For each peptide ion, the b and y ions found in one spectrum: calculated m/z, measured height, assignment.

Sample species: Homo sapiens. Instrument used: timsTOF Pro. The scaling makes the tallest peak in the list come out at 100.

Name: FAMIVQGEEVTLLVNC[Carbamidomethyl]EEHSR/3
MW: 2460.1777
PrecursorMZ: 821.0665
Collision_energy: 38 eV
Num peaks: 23
219.113 82 b2
350.153 100 b3
399.210 73 y3
463.237 49 b4
528.253 45 y4
562.306 85 b5
572.264 69 y9²⁺
657.295 59 y5
679.330 43 y11²⁺
690.364 69 b6
817.326 52 y6
886.418 83 y15²⁺
931.369 51 y7
950.447 58 y16²⁺
999.981 64 y17²⁺
1005.471 51 b9
1030.437 93 y8
1056.523 60 y18²⁺
1122.043 78 y19²⁺
1143.521 20 y9
1205.587 27 b11
1256.605 40 y10
1357.653 44 y11

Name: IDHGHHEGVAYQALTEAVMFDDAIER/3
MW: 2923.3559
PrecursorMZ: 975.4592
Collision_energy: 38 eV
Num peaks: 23
417.246 42 y3
488.283 55 y4
527.247 13 b10²⁺
608.778 90 b11²⁺
697.316 100 b6
708.326 31 b13²⁺
718.337 42 y6
764.868 80 b14²⁺
815.392 65 b15²⁺
865.405 45 y7
879.913 52 b16²⁺
915.432 52 b17²⁺
964.966 47 b18²⁺
982.449 34 b9
996.445 62 y8
1030.486 24 b19²⁺
1095.514 42 y9
1166.551 53 y10
1216.549 31 b11
1295.594 53 y11
1311.108 44 b24²⁺
1396.641 23 y12
1509.725 11 y13

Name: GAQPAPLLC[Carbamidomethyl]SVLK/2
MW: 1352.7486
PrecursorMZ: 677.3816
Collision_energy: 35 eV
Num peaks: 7
260.197 58 y2
425.214 58 b5
606.328 36 y5
719.412 100 y6
832.496 25 y7
929.549 58 y8
1097.639 42 y10

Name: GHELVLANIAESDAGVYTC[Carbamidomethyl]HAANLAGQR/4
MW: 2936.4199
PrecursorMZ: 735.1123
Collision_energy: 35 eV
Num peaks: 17
360.706 41 b7²⁺
417.727 95 b8²⁺
437.214 40 b4
474.269 30 b9²⁺
536.283 23 b5
649.367 37 b6
720.404 40 b7
729.400 42 y7
730.857 35 y13²⁺
759.368 36 y14²⁺
794.886 20 y15²⁺
800.437 25 y8
834.447 100 b8
895.916 89 y17²⁺
947.531 12 b9
960.437 49 y18²⁺
995.955 42 y19²⁺

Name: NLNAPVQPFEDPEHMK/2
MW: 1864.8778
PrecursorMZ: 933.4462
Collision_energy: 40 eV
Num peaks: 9
342.177 74 b3
544.255 58 y4
641.308 77 y5
737.394 83 b7
756.334 100 y6
1129.498 71 y9
1225.585 32 b11
1257.557 30 y10
1453.678 54 y12

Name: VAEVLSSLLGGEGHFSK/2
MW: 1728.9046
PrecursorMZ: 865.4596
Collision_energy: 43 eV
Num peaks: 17
300.155 54 b3
399.224 39 b4
512.308 66 b5
575.294 33 y5
599.340 35 b6
686.372 64 b7
704.336 36 y6
761.358 27 y7
799.456 44 b8
818.379 100 y8
931.463 28 y9
1044.547 48 y10
1131.579 75 y11
1218.611 21 y12
1331.695 23 y13
1559.806 42 y15
1583.806 43 b16

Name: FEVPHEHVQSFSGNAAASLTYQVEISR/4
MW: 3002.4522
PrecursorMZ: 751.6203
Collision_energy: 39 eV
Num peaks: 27
277.118 61 b2
376.187 30 b3
438.704 42 b7²⁺
488.238 60 b8²⁺
504.278 65 y4
554.803 38 y9²⁺
595.783 68 b10²⁺
598.320 30 y10²⁺
603.346 43 y5
610.298 46 b5
669.317 67 b11²⁺
712.833 68 b12²⁺
731.405 59 y6
741.344 34 b13²⁺
798.365 68 b14²⁺
833.884 100 b15²⁺
869.403 27 b16²⁺
876.400 38 b7
894.468 78 y7
904.921 47 b17²⁺
975.468 20 b8
995.516 77 y8
1103.527 37 b9
1190.559 29 b10
1195.632 28 y10
1337.627 74 b11
1579.807 5 y15

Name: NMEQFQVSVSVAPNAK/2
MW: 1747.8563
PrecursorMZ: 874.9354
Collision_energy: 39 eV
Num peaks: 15
375.133 56 b3
429.246 51 y4
500.283 97 y5
503.192 43 b4
650.260 52 b5
686.383 66 y7
778.319 100 b6
785.452 39 y8
872.484 78 y9
877.387 39 b7
971.552 56 y10
1063.488 71 b9
1099.611 34 y11
1150.520 39 b10
1246.679 31 y12

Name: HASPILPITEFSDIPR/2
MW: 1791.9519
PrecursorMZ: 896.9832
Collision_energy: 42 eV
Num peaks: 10
296.135 56 b3
385.256 62 y3
619.356 100 b6
734.383 32 y6
863.426 65 y7
964.473 32 y8
1174.610 68 y10
1287.694 35 y11
1497.831 42 y13
1584.863 35 y14

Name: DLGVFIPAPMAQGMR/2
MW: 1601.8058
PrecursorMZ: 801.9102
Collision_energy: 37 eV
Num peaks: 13
229.118 44 b2
286.140 76 b3
385.208 52 b4
491.239 24 y4
532.277 36 b5
562.277 47 y5
645.361 38 b6
742.413 25 b7
790.370 22 y7
958.460 100 y9
1071.544 34 y10
1218.612 31 y11
1374.702 34 y13

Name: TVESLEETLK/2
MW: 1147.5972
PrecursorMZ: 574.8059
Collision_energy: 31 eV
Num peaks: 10
260.197 53 y2
361.245 72 y3
417.198 71 b4
490.287 38 y4
530.282 51 b5
619.330 96 y5
659.325 53 b6
732.414 62 y6
819.446 100 y7
948.488 87 y8